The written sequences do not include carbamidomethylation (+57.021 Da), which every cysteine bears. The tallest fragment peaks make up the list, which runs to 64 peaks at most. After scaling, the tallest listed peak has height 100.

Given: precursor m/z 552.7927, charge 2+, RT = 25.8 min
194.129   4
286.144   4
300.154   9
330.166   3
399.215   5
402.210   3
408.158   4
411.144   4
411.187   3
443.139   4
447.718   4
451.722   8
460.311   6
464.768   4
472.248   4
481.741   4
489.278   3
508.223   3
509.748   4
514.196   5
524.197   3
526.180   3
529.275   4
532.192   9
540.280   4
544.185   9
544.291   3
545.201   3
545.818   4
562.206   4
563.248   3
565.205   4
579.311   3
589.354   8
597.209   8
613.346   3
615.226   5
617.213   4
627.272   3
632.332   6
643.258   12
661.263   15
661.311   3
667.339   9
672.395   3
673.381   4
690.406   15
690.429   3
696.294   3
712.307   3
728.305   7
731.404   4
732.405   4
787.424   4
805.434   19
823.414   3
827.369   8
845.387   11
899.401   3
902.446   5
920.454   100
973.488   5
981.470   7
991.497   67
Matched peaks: b3 = 300.154; int ETV = 330.166; y8-H2O²⁺ = 451.722; y4 = 460.311; y5 = 589.354; y6-H2O = 672.395; y6-NH3 = 673.381; y6 = 690.406; b7-H2O = 728.305; y7-H2O = 787.424; y7 = 805.434; b8-H2O = 827.369; b8 = 845.387; y8-H2O = 902.446; y8 = 920.454; y9-H2O = 973.488; y9 = 991.497
Putative peptide: LADDTETVLK, 99%
Bond coverage: 7 of 9
Protein: Magnesium and cobalt efflux protein corC-like protein (CCNA_00369, A0A0H3C5Q3)
Position in protein: 230-239
Termini: one end was not made by the enzyme
Order not shown by the fragments: T7-V8, L9-K10

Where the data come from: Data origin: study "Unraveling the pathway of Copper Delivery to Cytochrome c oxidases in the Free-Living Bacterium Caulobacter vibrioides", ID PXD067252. Sample species: Caulobacter vibrioides NA1000. Protease used: trypsin. Mass spectrometer: timsTOF Pro.